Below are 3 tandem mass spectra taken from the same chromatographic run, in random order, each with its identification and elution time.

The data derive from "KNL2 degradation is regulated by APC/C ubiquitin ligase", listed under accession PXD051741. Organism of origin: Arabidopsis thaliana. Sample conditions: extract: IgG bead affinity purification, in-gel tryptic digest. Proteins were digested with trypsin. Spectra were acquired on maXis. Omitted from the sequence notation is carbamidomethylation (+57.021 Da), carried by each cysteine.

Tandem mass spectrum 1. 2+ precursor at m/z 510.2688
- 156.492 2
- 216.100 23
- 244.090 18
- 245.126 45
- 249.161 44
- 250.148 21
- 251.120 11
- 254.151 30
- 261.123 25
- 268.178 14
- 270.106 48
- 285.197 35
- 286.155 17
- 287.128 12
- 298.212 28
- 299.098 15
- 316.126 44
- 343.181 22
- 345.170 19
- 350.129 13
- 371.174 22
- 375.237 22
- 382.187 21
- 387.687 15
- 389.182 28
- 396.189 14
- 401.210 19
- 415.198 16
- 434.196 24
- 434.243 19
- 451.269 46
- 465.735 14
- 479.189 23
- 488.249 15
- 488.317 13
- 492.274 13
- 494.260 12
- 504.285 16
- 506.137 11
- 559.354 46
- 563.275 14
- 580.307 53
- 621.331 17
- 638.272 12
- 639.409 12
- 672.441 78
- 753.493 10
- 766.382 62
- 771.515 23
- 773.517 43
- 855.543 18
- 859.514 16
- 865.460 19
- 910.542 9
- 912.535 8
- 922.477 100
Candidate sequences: {"PGVWEYLR": 0.99}
Identified fragments: 922.48 y7, 766.38 y5, 580.31 y4, 451.27 y3, 254.15 b3, 865.46 y6, 434.24 y3-NH3, 415.20 VWE internal, 563.28 y4-NH3
tR = 48.1 min

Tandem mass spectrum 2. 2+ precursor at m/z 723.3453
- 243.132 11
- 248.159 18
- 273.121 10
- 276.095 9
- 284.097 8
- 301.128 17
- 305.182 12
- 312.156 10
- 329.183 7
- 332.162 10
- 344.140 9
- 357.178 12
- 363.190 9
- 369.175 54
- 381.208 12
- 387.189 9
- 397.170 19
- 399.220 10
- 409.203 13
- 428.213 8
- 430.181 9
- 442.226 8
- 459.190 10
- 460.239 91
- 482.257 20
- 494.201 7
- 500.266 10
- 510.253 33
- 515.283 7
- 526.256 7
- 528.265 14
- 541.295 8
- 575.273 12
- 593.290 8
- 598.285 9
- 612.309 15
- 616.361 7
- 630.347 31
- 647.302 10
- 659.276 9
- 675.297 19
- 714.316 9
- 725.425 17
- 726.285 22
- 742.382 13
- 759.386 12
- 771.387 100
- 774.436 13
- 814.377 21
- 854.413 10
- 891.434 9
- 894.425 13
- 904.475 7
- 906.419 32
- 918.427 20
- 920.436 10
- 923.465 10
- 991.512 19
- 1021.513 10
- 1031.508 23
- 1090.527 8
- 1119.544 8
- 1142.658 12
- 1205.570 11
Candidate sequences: {"EN[Deamidated]GLLM[Oxidation]PVDPDTK": 0.95}
Identified fragments: 771.39 y7, 460.24 y4, 510.25 b5-H2O, 1031.51 y9, 918.43 y8, 675.30 b6, 397.17 b4-H2O, 248.16 y2, 528.27 b5, 575.27 y5, 312.16 PVD internal, 854.41 b8-NH3, 647.30 a6, 459.19 M[Oxidation]PVD internal, 363.19 y3, 442.23 y4-H2O
tR = 43.7 min

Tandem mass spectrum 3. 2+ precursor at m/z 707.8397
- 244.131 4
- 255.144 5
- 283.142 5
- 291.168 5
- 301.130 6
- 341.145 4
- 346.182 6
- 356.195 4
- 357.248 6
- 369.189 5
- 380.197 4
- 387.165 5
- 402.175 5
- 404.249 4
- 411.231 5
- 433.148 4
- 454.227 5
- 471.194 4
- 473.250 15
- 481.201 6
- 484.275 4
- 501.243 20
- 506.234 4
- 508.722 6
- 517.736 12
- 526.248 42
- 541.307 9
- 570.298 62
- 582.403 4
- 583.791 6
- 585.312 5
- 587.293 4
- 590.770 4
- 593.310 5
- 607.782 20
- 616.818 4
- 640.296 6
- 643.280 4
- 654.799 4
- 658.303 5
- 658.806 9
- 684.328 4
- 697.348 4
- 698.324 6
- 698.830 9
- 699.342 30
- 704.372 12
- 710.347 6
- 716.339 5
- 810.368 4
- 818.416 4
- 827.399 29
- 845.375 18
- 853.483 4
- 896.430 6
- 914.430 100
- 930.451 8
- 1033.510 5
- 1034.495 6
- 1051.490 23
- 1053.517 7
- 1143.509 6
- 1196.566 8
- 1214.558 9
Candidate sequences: {"VTYHSQEPSNPR": 0.99}
Identified fragments: 914.43 y8, 570.30 y5, 526.25 y9++, 699.34 y6, 827.40 y7, 1051.49 y9, 501.24 b4, 607.78 y10++, 845.38 b7, 473.25 y4, 517.74 y9-NH3++, 1214.56 y10, 698.83 prec-H2O++, 658.81 y11++ 13C, 896.43 y8-H2O, 1143.51 b10, 698.32 b6-H2O, 301.13 YH internal, 658.30 y11++, 402.18 TYH internal, 255.14 y2-NH3, 369.19 y3-NH3, 716.34 b6, 506.23 b9-H2O++, 810.37 y7-NH3
tR = 23.8 min